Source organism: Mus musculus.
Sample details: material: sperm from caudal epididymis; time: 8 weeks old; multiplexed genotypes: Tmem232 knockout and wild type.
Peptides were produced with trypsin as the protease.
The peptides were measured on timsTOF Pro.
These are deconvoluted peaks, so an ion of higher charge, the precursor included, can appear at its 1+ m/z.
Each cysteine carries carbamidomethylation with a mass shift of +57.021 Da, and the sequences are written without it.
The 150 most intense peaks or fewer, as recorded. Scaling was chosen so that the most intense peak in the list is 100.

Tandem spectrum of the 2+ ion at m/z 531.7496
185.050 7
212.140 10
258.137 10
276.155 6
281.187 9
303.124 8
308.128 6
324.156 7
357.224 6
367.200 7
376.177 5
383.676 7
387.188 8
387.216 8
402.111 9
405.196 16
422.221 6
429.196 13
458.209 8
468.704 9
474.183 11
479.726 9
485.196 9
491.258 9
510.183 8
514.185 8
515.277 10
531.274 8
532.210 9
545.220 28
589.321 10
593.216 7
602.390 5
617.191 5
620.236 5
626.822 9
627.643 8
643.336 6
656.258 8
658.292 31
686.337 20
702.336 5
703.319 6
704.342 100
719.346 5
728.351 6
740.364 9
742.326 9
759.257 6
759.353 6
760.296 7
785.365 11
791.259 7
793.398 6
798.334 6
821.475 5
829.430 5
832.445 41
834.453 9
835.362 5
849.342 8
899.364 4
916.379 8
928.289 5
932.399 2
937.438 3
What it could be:
- DDKDAIEEK	99%
Modified residues: none
Formula: C43H71N11O20
Calculated monoisotopic mass: 1061.4877 Da
Mass error: -2.9 ppm
Matched intensity: 44%
Cleavages seen: 7 of 8
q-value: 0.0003
Protein match: Lon protease homolog, mitochondrial (Lonp1, Q8CGK3)
Observed mass: 1061.485 Da
Order not shown by the fragments: none
Identified fragments: y6 = 704.342, y7 = 832.445, b6 = 658.292, b5 = 545.220, y6-H2O = 686.337, y3 = 405.196, int. DAIE = 429.196, b4 = 474.183, y5 = 589.321, y3-H2O = 387.188, b8 = 916.379, y2 = 276.155, b8-NH3 = 899.364